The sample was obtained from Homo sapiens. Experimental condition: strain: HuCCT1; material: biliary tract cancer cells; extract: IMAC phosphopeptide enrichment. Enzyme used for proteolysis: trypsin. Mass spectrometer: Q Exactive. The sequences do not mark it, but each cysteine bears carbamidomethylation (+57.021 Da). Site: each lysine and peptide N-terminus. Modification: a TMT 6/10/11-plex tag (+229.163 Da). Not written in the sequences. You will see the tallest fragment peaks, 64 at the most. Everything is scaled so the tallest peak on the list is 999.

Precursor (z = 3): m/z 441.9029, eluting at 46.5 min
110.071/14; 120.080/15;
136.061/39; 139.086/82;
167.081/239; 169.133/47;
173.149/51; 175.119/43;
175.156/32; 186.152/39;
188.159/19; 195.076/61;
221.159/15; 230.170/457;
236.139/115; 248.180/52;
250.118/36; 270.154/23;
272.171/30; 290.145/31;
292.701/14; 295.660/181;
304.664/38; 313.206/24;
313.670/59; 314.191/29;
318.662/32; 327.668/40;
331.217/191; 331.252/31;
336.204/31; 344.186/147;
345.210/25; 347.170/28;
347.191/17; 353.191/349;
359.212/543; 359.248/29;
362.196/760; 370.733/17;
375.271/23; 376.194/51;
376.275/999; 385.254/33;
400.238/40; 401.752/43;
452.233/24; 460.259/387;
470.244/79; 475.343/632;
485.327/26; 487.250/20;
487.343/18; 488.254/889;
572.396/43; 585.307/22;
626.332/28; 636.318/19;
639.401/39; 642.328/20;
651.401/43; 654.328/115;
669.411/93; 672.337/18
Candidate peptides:
#1 EEPS[Phospho]PVK	firm, 99%
Modified residues: phosphorylation on S4
Formula: C50[13C]8H97N10[15N]2O20P
Calculated monoisotopic mass: 1322.6889 Da
Cleavages seen: 6 of 6
Protein match: Microtubule-associated protein 1B (MAP1B, P46821)
Taxon: Homo sapiens
Observed mass: 1322.687 Da
Order not shown by the fragments: none
Matched peaks: whole tag at 230.170, a1 at 331.217, b1 at 359.212, y1-NH3 at 359.248, y1 at 376.275, a2 at 460.259, b2-H2O at 470.244, y2 at 475.343, b2 at 488.254, y3 at 572.396, b3 at 585.307, b4-H3PO4 at 654.328